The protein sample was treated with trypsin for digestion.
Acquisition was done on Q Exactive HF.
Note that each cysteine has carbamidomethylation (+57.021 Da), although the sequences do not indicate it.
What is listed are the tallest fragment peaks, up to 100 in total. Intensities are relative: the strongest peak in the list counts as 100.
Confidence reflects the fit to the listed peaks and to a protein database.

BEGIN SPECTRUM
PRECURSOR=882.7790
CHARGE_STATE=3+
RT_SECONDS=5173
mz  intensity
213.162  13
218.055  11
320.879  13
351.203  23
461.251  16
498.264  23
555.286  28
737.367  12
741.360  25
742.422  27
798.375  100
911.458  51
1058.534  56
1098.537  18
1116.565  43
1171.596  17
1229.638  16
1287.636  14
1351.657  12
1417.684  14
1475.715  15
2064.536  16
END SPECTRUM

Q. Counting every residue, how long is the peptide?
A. It contains 25 residues.

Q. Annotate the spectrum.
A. 351.203 is y3, 498.264 is y4, 555.286 is y5, 741.360 is y7, 798.375 is y8, 911.458 is y9, 1058.534 is y10, 1171.596 is y11, 1417.684 is y13, 461.251 is b4, 742.422 is b7, 1116.565 is b11, 1229.638 is b12, 1475.715 is b14, 1098.537 is b11-H2O

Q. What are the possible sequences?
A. KQGFPAITDTGIMDIFLGGEGFGFK
Est. probability: 99%